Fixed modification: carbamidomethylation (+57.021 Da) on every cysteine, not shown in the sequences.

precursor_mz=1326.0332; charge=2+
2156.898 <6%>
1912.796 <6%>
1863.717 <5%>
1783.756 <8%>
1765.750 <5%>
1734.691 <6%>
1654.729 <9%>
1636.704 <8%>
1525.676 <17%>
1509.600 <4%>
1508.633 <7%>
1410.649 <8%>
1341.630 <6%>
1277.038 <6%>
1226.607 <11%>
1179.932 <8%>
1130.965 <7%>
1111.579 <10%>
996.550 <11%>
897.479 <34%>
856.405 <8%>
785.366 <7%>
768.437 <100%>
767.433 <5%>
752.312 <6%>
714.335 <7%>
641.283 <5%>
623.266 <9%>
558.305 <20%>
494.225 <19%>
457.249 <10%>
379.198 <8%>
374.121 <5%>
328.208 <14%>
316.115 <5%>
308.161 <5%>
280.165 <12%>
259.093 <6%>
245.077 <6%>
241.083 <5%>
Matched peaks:
| m/z | ion |
|---|---|
| 328.208 | y2 +FR(+6.02) |
| 457.249 | y3 +E |
| 558.305 | y4 +T |
| 768.437 | y6 +PI |
| 897.479 | y7 +E |
| 996.550 | y8 +V |
| 1111.579 | y9 +D |
| 1226.607 | y10 +D |
| 1341.630 | y11 +D |
| 1508.633 | y12 +S(+79.97) |
| 641.283 | b6 |
| 1410.649 | y12-H3PO4 |
| 1525.676 | y13-H3PO4 |
| 1654.729 | y14-H3PO4 |
| 1734.691 | y14-H2O |
| 1783.756 | y15-H3PO4 |
| 1863.717 | y15-H2O |
| 1912.796 | y16-H3PO4 |
| 2156.898 | y18-H3PO4 |
| 308.161 | b3-H2O |
| 379.198 | b4-H2O |
| 494.225 | b5-H2O |
| 623.266 | b6-H2O |
| 752.312 | b7-H2O |
| 1277.038 | parent-H3PO4++ |
| 241.083 | internal EE-H2O |
| 245.077 | internal DE |
| 259.093 | internal EE |
| 316.115 | internal ADE |
| 374.121 | internal DEE |
Best match: EPVADEEEEDS(+79.97)DDDVEPITEFR(+6.02)
Reliability: 99%
Next best: none
Modifications: phosphorylation on S11 and a heavy SILAC label on R22; Molecular formula: C100[13C]6H158N25O52P; Calculated mass: 2650.0427 Da; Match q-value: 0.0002; Protein: Methylosome subunit pICln (CLNS1A, P54105); Protein positions: 92-113; Organism: Homo sapiens

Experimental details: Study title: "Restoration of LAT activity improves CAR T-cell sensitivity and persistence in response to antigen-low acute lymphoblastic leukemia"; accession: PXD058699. The sample originates from Homo sapiens. The study asks why CD22BBz CAR T-cells respond poorly to antigen-low leukemia, using SILAC phosphoproteomics. CD22BBz CAR Jurkat cells were co-incubated for 15 minutes with NALM6 cells expressing wild-type or low CD22. Heavy and light CAR-Jurkat cells were mixed per replicate, with label-flip in two of four replicates. Conditions of this sample: strain: Jurkat (CD22BBz CAR clone) co-incubated with NALM6; material: cells; time: 15 min co-incubation; extract: phosphopeptides (TiO2 and Fe-NTA enrichment); fraction: high pH fraction 6. Proteolysis was carried out with trypsin. Fragmentation by HCD; spectra measured on Q Exactive HF-X.